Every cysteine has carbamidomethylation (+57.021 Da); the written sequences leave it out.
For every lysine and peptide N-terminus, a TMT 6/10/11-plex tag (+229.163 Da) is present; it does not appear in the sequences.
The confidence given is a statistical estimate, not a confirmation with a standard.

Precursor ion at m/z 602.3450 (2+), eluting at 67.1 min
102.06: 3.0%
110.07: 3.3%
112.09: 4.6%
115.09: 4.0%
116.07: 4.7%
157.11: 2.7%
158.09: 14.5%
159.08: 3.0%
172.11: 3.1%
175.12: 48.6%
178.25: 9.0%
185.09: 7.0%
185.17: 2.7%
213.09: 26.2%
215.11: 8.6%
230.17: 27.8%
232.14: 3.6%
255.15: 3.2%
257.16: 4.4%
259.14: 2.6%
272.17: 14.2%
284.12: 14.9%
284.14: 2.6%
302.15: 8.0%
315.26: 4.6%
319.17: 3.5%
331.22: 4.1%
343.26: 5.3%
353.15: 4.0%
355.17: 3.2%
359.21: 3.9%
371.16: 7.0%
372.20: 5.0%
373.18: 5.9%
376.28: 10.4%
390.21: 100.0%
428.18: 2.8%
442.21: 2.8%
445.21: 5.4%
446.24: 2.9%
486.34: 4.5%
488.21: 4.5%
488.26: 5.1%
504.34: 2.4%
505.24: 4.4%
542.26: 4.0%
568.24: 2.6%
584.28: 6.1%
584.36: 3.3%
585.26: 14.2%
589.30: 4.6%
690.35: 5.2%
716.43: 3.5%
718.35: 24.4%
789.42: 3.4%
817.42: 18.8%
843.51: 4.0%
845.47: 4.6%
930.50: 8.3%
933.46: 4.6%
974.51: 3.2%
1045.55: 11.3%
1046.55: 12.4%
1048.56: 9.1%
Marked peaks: 175.12 -> y1, 486.34 -> y4, 716.43 -> y6, 845.47 -> y7, 359.21 -> b1, 488.26 -> b2, 589.30 -> b3, 718.35 -> b4, 817.42 -> b5, 930.50 -> b6, 157.11 -> y1-18, 158.09 -> y1-17, 257.16 -> y2-17, 331.22 -> a1, 690.35 -> a4, 789.42 -> a5, 102.06 -> E immonium, 112.09 -> R-17 immonium, 230.17 -> cleaved tag
Assignment: EETEVLVR
Estimated confidence: 0.99
Modifications: only the fixed ones
Molecular formula: C49[13C]4H91N12[15N]O18
Monoisotopic mass: 1202.6710 Da
Explained intensity: 35%
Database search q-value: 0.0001
Protein's organism: Desulfitobacterium hafniense
Neutral mass: 1202.675 Da

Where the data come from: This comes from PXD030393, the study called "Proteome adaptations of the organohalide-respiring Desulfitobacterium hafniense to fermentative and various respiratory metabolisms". Sample origin: Desulfitobacterium hafniense DCB-2. Sample details: strain: DCB-2; material: cells; extract: OFF-Gel peptide fraction; fraction: 01. Digested with trypsin. Instrument used: Orbitrap Fusion Lumos. Fragmentation used: HCD.